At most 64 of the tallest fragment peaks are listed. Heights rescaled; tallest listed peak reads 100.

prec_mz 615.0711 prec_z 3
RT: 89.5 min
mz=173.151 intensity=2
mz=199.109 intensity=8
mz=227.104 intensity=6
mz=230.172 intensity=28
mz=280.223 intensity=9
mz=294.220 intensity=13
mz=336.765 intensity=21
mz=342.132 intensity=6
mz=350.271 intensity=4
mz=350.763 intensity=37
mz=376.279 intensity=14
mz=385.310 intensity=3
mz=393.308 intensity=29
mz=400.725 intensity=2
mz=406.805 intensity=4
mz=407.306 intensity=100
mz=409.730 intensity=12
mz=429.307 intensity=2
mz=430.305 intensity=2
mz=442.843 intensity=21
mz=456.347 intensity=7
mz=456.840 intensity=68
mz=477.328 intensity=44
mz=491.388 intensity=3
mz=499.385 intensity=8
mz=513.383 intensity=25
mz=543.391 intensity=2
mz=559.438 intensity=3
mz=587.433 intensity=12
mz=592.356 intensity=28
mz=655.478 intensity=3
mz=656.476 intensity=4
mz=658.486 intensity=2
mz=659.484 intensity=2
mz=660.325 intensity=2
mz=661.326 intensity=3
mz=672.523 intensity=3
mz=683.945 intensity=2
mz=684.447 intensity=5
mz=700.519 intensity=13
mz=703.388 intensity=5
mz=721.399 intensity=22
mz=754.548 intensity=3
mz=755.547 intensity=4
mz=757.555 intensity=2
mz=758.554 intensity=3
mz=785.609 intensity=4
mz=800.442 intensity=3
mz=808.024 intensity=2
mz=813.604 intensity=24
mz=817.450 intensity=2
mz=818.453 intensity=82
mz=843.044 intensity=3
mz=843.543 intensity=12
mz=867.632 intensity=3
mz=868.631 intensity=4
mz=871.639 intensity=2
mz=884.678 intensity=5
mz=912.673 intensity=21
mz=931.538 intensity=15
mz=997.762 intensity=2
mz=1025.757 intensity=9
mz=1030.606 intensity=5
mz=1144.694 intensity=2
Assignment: (+229.16)-K(+229.16)LLVLPEDTK(+229.16)
Certainty: firm
Mods: a TMT 6/10/11-plex tag on the N-terminus, a TMT 6/10/11-plex tag on K1 and a TMT 6/10/11-plex tag on K10
Formula: C77[13C]12H154N15[15N]3O22
Precursor mass error: +6.3 ppm
Share of listed intensity explained: 78%
Bond coverage: 9 of 9
Protein: Beta-lactamase domain protein (Dhaf_3607, B8FQT7)
Protein's organism: Desulfitobacterium hafniense
Observed mass: 1842.191 Da
Labelled peaks:
  376.279 y1
  477.328 y2
  592.356 y3
  721.399 y4
  818.453 y5
  409.730 y5++
  931.538 y6
  1030.606 y7
  587.433 b1
  294.220 b1++
  700.519 b2
  350.763 b2++
  813.604 b3
  407.306 b3++
  912.673 b4
  456.840 b4++
  1025.757 b5
  513.383 b5++
  683.945 b8++
  703.388 y4-H2O
  800.442 y5-H2O
  400.725 y5-H2O++
  559.438 a1
  672.523 a2
  785.609 a3
  884.678 a4
  997.762 a5
  199.109 PE-CO internal
  227.104 PE internal
  342.132 PED internal
  230.172 cleaved tag

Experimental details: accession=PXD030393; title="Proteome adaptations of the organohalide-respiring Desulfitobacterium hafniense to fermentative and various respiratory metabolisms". Material from Desulfitobacterium hafniense DCB-2 was analysed. Desulfitobacterium hafniense strain DCB-2 was grown in six conditions (pyruvate fermentation and five respiratory combinations of electron donors: pyruvate, lactate, H2; and acceptors: fumarate, the organohalide 3-chloro-4-hydroxyphenylacetate) to identify proteins linked to each energy metabolism. Triplicate cultures (18 samples) were split over two TMT10plex sets with a pooled bridge channel, each set fractionated into 12 OFF-Gel fractions. The protein sample was treated with trypsin for digestion. The fragmentation method was HCD, and the measurements were made on Orbitrap Fusion Lumos.